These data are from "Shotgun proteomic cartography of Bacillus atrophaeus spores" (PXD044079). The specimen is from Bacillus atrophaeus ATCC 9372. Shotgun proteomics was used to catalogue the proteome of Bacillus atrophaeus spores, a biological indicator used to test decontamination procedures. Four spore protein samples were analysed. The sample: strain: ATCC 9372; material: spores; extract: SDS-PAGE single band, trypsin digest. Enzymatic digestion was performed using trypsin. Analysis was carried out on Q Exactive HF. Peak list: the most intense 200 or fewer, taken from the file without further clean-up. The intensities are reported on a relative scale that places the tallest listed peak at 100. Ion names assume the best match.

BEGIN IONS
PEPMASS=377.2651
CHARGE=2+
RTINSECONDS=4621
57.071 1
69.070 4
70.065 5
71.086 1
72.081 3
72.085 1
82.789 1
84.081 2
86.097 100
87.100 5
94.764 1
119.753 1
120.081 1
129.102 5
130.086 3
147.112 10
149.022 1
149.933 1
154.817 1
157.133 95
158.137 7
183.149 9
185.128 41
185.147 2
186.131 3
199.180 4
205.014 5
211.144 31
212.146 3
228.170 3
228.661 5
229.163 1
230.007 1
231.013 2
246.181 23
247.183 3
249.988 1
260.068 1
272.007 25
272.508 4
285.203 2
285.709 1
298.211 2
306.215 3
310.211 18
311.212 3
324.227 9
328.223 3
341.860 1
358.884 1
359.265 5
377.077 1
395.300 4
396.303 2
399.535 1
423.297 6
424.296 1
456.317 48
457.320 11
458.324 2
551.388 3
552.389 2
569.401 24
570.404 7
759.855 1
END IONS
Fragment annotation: 70.065 imm P, 72.081 imm V, 84.081 imm K-NH3, 86.097 imm L/I, 87.100 imm L/I iso1, 129.102 y1-H2O+, 130.086 y1-NH3+, 147.112 y1+, 157.133 a2+, 158.137 a2+ iso1, 183.149 int. IP-CO, 185.128 b2+, 186.131 b2+ iso1, 211.144 int. IP, 212.146 int. IP iso1, 228.170 y2-H2O+, 228.661 y4++, 229.163 y4++ iso1, 246.181 y2+, 247.183 y2+ iso1, 285.203 y5++, 298.211 b3+, 310.211 int. PLV, 311.212 int. PLV iso1, 324.227 int. IIP, 359.265 y3+, 423.297 int. IPLV, 424.296 int. IPLV iso1, 456.317 y4+, 457.320 y4+ iso1, 458.324 y4+ iso2, 569.401 y5+, 570.404 y5+ iso1
Sequences that fit:
1. AIIPLVK | 0.99
Modifications: none
Precursor mass error: -0.5 ppm
Share of listed intensity explained: 86%